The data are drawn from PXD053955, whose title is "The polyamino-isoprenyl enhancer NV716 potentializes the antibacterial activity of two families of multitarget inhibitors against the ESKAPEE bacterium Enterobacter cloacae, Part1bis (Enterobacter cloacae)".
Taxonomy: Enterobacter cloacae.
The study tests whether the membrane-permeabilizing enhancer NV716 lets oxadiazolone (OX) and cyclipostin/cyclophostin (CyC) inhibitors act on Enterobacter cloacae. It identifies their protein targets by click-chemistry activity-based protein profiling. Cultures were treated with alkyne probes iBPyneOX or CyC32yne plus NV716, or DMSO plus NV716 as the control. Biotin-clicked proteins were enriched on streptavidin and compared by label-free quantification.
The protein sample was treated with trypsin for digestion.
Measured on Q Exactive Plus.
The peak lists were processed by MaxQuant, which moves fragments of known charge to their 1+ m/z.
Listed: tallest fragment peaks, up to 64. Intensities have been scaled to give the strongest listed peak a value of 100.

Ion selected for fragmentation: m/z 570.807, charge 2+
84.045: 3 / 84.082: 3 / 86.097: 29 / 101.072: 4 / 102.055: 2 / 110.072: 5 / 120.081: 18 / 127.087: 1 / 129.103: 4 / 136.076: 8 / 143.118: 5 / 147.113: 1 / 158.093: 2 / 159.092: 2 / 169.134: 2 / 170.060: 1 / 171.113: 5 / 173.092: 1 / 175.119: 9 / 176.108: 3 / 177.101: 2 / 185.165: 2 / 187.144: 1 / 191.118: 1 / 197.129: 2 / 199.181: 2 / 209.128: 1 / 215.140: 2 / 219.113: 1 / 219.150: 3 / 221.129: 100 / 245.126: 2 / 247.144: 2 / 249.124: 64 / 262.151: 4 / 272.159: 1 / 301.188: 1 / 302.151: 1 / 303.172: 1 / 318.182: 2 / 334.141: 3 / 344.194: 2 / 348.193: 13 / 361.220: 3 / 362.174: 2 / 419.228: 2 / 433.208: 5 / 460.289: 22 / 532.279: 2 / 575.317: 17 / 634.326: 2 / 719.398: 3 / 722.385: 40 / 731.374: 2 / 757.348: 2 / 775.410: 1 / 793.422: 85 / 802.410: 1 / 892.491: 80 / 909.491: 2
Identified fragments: [(120.081, "F immonium"), (143.118, "int. VA-CO"), (158.093, "y1-NH3"), (171.113, "int. VA"), (175.119, "y1"), (191.118, "int. AF-CO"), (219.113, "int. AF"), (219.150, "int. FV-CO"), (221.129, "a2"), (245.126, "y2-NH3"), (247.144, "int. FV"), (249.124, "b2"), (262.151, "y2"), (318.182, "int. FVA"), (334.141, "int. AFD"), (344.194, "y3-NH3"), (348.193, "b3"), (361.220, "y3"), (362.174, "int. FDV"), (419.228, "b4"), (433.208, "int. VAFD"), (460.289, "y4"), (575.317, "y5"), (722.385, "y6"), (775.410, "y7-H2O"), (793.422, "y7"), (892.491, "y8")]
Plausible peptides:
* TFVAFDVVSR (0.99)
Molecular formula: C53H81N13O15
Calculated mass: 1139.5975 Da
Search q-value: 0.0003